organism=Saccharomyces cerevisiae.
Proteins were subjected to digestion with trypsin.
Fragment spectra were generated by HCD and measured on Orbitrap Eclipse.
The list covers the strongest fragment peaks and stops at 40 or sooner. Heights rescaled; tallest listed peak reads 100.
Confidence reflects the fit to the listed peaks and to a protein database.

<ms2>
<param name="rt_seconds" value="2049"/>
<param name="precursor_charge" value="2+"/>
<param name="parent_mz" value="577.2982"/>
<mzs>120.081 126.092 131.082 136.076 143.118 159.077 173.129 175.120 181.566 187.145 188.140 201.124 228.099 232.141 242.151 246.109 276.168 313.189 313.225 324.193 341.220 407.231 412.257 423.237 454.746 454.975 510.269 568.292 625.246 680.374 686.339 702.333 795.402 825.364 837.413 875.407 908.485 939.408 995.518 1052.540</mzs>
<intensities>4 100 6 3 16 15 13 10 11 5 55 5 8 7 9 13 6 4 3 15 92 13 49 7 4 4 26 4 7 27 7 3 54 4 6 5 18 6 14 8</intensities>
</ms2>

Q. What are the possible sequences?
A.
  TGSLDK(+42.01)SFTR - very strong

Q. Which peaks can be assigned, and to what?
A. 120.08: imm(F), 126.09: imm(K(ac)-17), 131.08: a2, 143.12: imm(K(ac)), 159.08: b2, 175.12: y1, 228.10: b3-18, 246.11: b3, 276.17: y2, 423.24: y3, 454.75: y7^2, 510.27: y4, 568.29: precursor-18^2, 680.37: y5, 795.40: y6, 908.49: y7, 995.52: y8, 1052.54: y9

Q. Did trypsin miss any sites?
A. No.

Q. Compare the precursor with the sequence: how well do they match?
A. theoretical_mz=577.2960; error=+3.8 ppm.

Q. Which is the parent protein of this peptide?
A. Protein PBN1 (PBN1, P25580), residues 47 to 56.